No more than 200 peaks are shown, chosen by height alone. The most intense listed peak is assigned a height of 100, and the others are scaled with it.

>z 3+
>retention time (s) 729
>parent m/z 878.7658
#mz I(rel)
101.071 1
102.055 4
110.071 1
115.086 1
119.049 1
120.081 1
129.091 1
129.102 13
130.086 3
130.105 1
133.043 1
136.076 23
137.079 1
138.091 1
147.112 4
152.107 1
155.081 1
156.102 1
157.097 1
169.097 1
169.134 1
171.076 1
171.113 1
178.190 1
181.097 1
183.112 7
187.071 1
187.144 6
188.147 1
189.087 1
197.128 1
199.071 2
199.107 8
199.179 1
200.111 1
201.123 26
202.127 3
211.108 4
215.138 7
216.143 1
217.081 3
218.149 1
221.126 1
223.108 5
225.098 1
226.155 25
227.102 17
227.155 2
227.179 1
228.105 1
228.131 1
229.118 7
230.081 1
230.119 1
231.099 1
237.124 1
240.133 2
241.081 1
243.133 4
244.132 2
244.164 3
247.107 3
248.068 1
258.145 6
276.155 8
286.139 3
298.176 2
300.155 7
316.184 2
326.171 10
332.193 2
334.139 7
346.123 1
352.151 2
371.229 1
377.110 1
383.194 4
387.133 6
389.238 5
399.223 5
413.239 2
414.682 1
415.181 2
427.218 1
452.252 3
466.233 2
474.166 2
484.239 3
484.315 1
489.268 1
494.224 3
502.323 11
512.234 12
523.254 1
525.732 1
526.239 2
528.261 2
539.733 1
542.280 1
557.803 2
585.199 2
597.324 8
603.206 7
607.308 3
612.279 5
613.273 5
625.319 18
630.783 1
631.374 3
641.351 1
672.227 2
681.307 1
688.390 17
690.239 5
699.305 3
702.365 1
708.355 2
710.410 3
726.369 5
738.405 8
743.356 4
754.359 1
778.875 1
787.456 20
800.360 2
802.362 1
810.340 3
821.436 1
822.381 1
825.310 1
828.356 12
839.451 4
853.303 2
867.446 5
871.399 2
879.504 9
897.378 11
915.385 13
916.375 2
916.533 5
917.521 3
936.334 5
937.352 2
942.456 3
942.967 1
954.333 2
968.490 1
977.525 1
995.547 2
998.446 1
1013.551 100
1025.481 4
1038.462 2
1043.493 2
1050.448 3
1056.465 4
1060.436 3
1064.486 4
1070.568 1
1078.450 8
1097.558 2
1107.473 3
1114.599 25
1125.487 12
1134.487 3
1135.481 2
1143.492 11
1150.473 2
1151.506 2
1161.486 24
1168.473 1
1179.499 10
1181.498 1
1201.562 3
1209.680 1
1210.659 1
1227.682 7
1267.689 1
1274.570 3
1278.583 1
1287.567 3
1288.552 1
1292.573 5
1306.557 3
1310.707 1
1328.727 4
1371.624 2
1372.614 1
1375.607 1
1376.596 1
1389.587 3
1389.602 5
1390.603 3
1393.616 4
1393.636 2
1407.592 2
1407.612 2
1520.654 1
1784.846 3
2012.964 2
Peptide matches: {"EVPKPEC[Carbamidomethyl]SESYTLTPEVGELIEK": "firm"}
Formula: C115H184N26O42S | Precursor error: -1.0 ppm | Intensity explained: 63% | Backbone bonds with an ion: 15 of 22 | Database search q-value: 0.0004 | Observed mass: 2633.276 Da
Identified fragments: 1013.551 y9, 201.123 a2, 226.155 internal-PK, 1114.599 y10, 136.076 immonium Y, 787.456 y7, 625.319 internal-PEVGEL, 688.390 y6, 227.102 internal-PE, 129.102 y1-H2O, 1125.487 b10-H2O, 512.234 internal-PEVGE, 1143.492 b10, 502.323 y4, 326.171 b3, 276.155 y2, 199.107 internal-TP, 229.118 b2, 1227.682 y11, 215.138 internal-TL, 603.206 internal-PEC[Carbamidomethyl]SE, 300.155 internal-GEL, 334.139 internal-SYT-H2O, 187.144 internal-TL-CO, 258.145 y2-H2O, 387.133 internal-PEC[Carbamidomethyl], 389.238 y3, 399.223 internal-VGEL, 690.239 internal-PEC[Carbamidomethyl]SES, 1389.602 b12-H2O, 612.279 internal-PKPEC[Carbamidomethyl], 1056.465 b9, 147.112 y1, 383.194 internal-PEVG, 1328.727 y12, 102.055 a1, 211.108 b2-H2O, 243.133 internal-EL, 1390.603 b12-H2O+i, 452.252 internal-PKPE, 217.081 internal-SE, 130.086 y1-NH3, 286.139 internal-EVG, 1306.557 b11, 202.127 a2+i, 316.184 y5²⁺, 298.176 a3, 413.239 internal-TLTP, 1038.462 b9-H2O, 474.166 internal-PEC[Carbamidomethyl]S, 1407.612 b12, 352.151 internal-SYT, 995.547 y9-H2O, 557.803 y10²⁺, 199.071 internal-SE-H2O, 415.181 internal-EVGE, 371.229 y3-H2O, 187.071 internal-GE, 228.105 internal-PE+i, 484.315 y4-H2O, 377.110 internal-EC[Carbamidomethyl]S, 427.218 internal-TPEV, 1310.707 y12-H2O, 822.381 b7-H2O, 197.128 internal-VP, 137.079 immonium Y+i, 171.113 internal-TP-CO, 802.362 b14-H2O²⁺, 189.087 internal-SE-CO, 169.134 internal-VP-CO, 1210.659 y11-NH3, 200.111 internal-TP+i, 133.043 immonium C(cam), 130.105 y1-H2O+i, 1288.552 b11-H2O, 157.097 internal-VG, 1209.680 y11-H2O, 181.097 internal-TP-H2O, 248.068 internal-C[Carbamidomethyl]S, 230.119 b2+i, 188.147 internal-TL-CO+i, 216.143 internal-TL+i

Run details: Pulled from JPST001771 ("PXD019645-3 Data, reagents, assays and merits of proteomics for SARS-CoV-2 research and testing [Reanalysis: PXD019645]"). The sample: material: cells. The digesting enzyme was trypsin. The instrument used was Orbitrap Fusion Lumos.